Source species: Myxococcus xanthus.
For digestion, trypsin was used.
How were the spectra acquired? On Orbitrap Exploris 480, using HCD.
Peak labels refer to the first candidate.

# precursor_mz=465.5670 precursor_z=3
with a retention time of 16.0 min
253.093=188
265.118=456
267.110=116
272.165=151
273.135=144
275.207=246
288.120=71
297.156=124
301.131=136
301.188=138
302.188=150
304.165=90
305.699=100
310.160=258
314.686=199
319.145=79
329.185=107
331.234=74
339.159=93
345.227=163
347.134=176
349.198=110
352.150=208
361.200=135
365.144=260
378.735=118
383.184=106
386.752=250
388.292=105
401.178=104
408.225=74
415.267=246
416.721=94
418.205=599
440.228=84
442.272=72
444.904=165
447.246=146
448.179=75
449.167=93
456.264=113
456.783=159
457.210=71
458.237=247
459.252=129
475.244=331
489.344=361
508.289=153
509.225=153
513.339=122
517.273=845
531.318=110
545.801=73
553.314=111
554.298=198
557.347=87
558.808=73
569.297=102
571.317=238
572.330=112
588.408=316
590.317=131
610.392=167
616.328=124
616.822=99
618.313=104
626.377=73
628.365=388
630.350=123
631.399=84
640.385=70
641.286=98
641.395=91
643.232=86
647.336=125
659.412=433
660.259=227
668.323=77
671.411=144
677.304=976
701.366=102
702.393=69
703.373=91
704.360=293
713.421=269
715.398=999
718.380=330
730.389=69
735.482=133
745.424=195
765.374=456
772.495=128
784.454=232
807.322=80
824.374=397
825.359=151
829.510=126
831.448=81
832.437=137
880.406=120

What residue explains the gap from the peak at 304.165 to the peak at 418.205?
The gap amounts to 114.040; the matching residue is asparagine (N) at residue mass 114.043.

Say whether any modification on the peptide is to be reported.
Yes, it bears carbamidomethylation on C7.

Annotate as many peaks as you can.
304.17 y2 | 418.21 y3 | 517.27 y4 | 677.30 y5 | 339.16 y5++ | 824.37 y6 | 458.24 b4 | 571.32 b5 | 401.18 y3-NH3 | 440.23 b4-H2O | 553.31 b5-H2O | 554.30 b5-NH3 | 701.37 b6-NH3 | 329.19 int. QSL

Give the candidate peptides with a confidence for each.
{"NKQSLFC(cam)VNER": "99%"}

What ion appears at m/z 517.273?
m/z: 517.273 | Ion: y4 | Description: the last 4 residues (VNER), charge 1+

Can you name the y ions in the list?
y2, y3, y4, y5 and y6.

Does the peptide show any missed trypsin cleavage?
Missed cleavages: 1; C-terminal to K2.

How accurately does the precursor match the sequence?
The calculated value is m/z 465.5664, and the resulting error is +1.4 ppm.